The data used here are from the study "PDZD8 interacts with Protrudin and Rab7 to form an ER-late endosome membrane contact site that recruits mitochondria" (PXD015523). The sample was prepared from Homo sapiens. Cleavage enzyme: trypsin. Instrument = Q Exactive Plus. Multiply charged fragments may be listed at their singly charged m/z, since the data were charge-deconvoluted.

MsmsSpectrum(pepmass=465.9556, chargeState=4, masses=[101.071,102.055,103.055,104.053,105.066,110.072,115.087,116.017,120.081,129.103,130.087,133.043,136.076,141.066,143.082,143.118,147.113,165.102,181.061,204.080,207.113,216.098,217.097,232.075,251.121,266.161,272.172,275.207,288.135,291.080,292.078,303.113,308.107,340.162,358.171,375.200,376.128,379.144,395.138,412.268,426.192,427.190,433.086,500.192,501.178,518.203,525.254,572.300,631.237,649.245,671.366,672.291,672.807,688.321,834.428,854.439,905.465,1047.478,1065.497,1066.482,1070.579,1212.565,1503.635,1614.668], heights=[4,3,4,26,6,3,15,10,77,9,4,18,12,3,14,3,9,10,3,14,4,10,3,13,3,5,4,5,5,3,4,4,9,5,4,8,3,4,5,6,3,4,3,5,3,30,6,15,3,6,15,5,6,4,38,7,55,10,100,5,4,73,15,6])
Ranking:
1. AASQC[+57.0215]MFC[+57.0215]AYVC[+57.0215]HKK, probability 99%
PTMs: carbamidomethylation on C5, carbamidomethylation on C8 and carbamidomethylation on C12
Formula: C78H121N23O22S4
Explained intensity: 83%
Backbone bonds with an ion: 12 of 14
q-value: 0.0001
Organism: Homo sapiens
Order not fixed by the main ion series: S3-Q4
Peaks accounted for: 101.071 = immonium Q; 104.053 = immonium M; 110.072 = immonium H; 115.087 = a2; 120.081 = immonium F; 129.103 = y1-H2O; 130.087 = y1-NH3; 133.043 = immonium C(cam); 136.076 = immonium Y; 143.082 = b2; 147.113 = y1; 204.080 = internal C[+57.0215]A-CO; 216.098 = internal SQ; 232.075 = internal C[+57.0215]A; 266.161 = internal HK; 275.207 = y2; 292.078 = internal C[+57.0215]M; 308.107 = internal FC[+57.0215]; 340.162 = b4-H2O; 358.171 = b4; 376.128 = internal SQC[+57.0215]; 379.144 = internal FC[+57.0215]A; 395.138 = internal C[+57.0215]AY; 412.268 = y3; 426.192 = internal C[+57.0215]HK; 500.192 = b5-H2O; 501.178 = b5-NH3; 518.203 = b5; 572.300 = y4; 631.237 = b6-H2O; 649.245 = b6; 671.366 = y5; 834.428 = y6; 905.465 = y7; 1065.497 = y8; 1212.565 = y9; 1503.635 = y11; 1614.668 = y12-NH3